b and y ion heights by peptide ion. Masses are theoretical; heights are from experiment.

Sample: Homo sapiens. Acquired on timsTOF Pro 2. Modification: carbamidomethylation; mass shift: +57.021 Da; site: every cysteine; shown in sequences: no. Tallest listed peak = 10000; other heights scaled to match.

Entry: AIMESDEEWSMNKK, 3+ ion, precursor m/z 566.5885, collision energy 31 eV
1253.5466 / 2030 <y10+>
1166.5146 / 1454 <y9+>
922.4451 / 2080 <y7+>
905.3557 / 1654 <b8+>
813.8605 / 4863 <y13++>
793.4025 / 2581 <y6+>
776.3131 / 1680 <b7+>
757.3185 / 10000 <y12++>
691.7983 / 4863 <y11++>
627.2770 / 6191 <y10++>
607.3232 / 3359 <y5+>
526.2475 / 3157 <y8++>
520.2912 / 4536 <y4+>
445.2115 / 4084 <b4+>
397.2049 / 5015 <y6++>
389.2507 / 3784 <y3+>
316.1689 / 2632 <b3+>
275.2078 / 2330 <y2+>

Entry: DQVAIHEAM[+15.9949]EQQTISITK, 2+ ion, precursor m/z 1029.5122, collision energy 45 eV
1394.6832 / 6001 <y12+>
1011.4564 / 7588 <b9+>
918.5255 / 4102 <y8+>
793.3839 / 4717 <b7+>
414.1983 / 6206 <b4+>
244.0928 / 10000 <b2+>

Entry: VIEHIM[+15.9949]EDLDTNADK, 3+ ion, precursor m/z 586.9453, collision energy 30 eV
1211.5613 / 3845 <b10+>
1020.4480 / 3718 <y9+>
983.4503 / 5576 <b8+>
891.4054 / 6602 <y8+>
868.4233 / 5513 <b7+>
830.3802 / 9487 <y14++>
776.3785 / 7886 <y7+>
773.8381 / 6665 <y13++>
739.3807 / 5703 <b6+>
709.3168 / 8525 <y12++>
663.2944 / 6089 <y6+>
592.3453 / 9873 <b5+>
584.2454 / 3525 <y10++>
548.7708 / 9937 <b9++>
548.2675 / 5513 <y5+>
492.2288 / 6475 <b8++>
447.2198 / 9229 <y4+>
434.7153 / 7822 <b7++>
333.1768 / 5190 <y3+>
262.1397 / 10000 <y2+>

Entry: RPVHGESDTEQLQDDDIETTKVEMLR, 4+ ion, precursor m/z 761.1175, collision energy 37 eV
1334.6985 / 1285 <y11+>
1236.5603 / 1659 <b11+>
1219.6715 / 584 <y10+>
1106.5874 / 374 <y9+>
1082.5255 / 10000 <y18++>
1032.9589 / 1729 <b18++>
979.4592 / 2242 <b9+>
977.5448 / 3926 <y8+>
968.4376 / 4136 <b17++>
903.4511 / 2874 <y15++>
878.4115 / 3762 <b8+>
876.4971 / 1542 <y7+>
854.3821 / 4648 <b15++>
846.9091 / 4697 <y14++>
782.8798 / 2852 <y13++>
775.4495 / 2688 <y6+>
763.3846 / 748 <b7+>
739.3552 / 3201 <b13++>
725.3663 / 1869 <y12++>
676.3525 / 2571 <b6+>
675.3259 / 3015 <b12++>
667.8528 / 4485 <y11++>
647.3545 / 2383 <y5+>
618.7838 / 6216 <b11++>
610.3394 / 3552 <y10++>
554.7545 / 5703 <b10++>
553.7974 / 3389 <y9++>
548.2861 / 2219 <y4+>
547.3099 / 2454 <b5+>
490.2885 / 2991 <b4+>
490.2332 / 4182 <b9++>
489.2761 / 1753 <y8++>
439.7094 / 7407 <b8++>
438.7522 / 3318 <y7++>
419.2435 / 3574 <y3+>
353.2296 / 2126 <b3+>
324.1809 / 3083 <y5++>
254.1611 / 2920 <b2+>
245.6479 / 3201 <b4++>

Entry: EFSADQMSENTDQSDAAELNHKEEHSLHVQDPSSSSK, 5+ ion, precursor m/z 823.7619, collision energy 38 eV
1215.5858 / 2766 <y22++>
1139.4310 / 497 <b10+>
1071.5065 / 2695 <y10+>
1025.3881 / 2874 <b9+>
1023.4854 / 3794 <y18++>
966.4639 / 4504 <y17++>
934.4476 / 355 <y9+>
897.9344 / 6348 <y16++>
896.3455 / 3794 <b8+>
835.3792 / 3474 <y8+>
833.8870 / 4609 <y15++>
809.3134 / 5391 <b7+>
769.3657 / 7446 <y14++>
707.3206 / 3120 <y7+>
678.2729 / 8936 <b6+>
592.2937 / 10000 <y6+>
536.2569 / 4539 <y10++>
418.1932 / 4822 <y8++>
408.2089 / 7695 <y4+>
321.1768 / 8052 <y3+>

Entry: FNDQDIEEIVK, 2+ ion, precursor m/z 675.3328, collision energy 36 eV
1088.5470 / 3000 <y9+>
973.5201 / 4888 <y8+>
845.4615 / 7388 <y7+>
730.4345 / 10000 <y6+>
620.2311 / 5332 <b5+>
617.3505 / 9668 <y5+>
505.2041 / 4443 <b4+>
377.1456 / 4944 <b3+>
359.2653 / 8945 <y3+>

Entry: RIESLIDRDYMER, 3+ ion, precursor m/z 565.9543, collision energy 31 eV
827.4622 / 3201 <b7+>
770.3772 / 6509 <y12++>
761.3719 / 10000 <b12++>
713.8352 / 432 <y11++>
713.2923 / 5034 <y5+>
712.4352 / 4856 <b6+>
649.3139 / 2482 <y10++>
599.3511 / 4856 <b5+>
598.2654 / 4712 <y4+>
549.7988 / 4893 <b9++>
492.2853 / 5181 <b8++>
486.2671 / 1007 <b4+>
435.2020 / 3418 <y3+>

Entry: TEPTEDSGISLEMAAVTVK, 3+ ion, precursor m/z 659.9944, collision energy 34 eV
1048.5707 / 4387 <y10+>
874.4427 / 5615 <y17++>
848.4546 / 1742 <y8+>
817.3210 / 7031 <b8+>
719.4120 / 10000 <y7+>
588.3715 / 7031 <y6+>
517.3344 / 7871 <y5+>
481.2730 / 5288 <y9++>
347.2289 / 5288 <y3+>

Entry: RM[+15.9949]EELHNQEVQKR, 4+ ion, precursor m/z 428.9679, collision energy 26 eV
812.3719 / 5288 <b6+>
675.3130 / 5513 <b5+>
592.2617 / 8491 <b9++>
562.2290 / 3201 <b4+>
530.3409 / 5601 <y4+>
527.7404 / 7778 <b8++>
519.7756 / 8623 <y8++>
463.7111 / 7998 <b7++>
431.2725 / 10000 <y3+>

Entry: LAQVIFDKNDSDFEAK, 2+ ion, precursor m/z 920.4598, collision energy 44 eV
1428.6642 / 2200 <y12+>
1315.5801 / 4600 <y11+>
1168.5117 / 6665 <y10+>
1144.5997 / 7466 <b10+>
1053.4847 / 5864 <y9+>
925.3898 / 9600 <y8+>
787.4349 / 4666 <b7+>
696.3199 / 4333 <y6+>
672.4079 / 6602 <b6+>
609.2878 / 10000 <y5+>
494.2609 / 9067 <y4+>
412.2554 / 9468 <b4+>

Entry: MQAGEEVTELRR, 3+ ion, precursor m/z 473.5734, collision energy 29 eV
902.5054 / 1262 <y7+>
773.4628 / 1119 <y6+>
674.3944 / 1826 <y5+>
644.3362 / 3608 <y11++>
580.3069 / 10000 <y10++>
573.3467 / 1182 <y4+>
544.7884 / 3088 <y9++>
516.2776 / 1334 <y8++>
451.7563 / 3098 <y7++>
444.3041 / 600 <y3+>
387.2350 / 1442 <y6++>
337.7008 / 2452 <y5++>
331.1435 / 1047 <b3+>
260.1064 / 1316 <b2+>

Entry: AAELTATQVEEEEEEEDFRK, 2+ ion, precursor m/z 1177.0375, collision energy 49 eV
1339.5648 / 5688 <y10+>
1210.5222 / 3921 <y9+>
1081.4796 / 3726 <y8+>
1014.5102 / 5146 <b10+>
885.4677 / 4902 <b9+>
694.3519 / 6567 <y5+>
557.2930 / 6714 <b6+>
486.2558 / 7988 <b5+>
450.2823 / 10000 <y3+>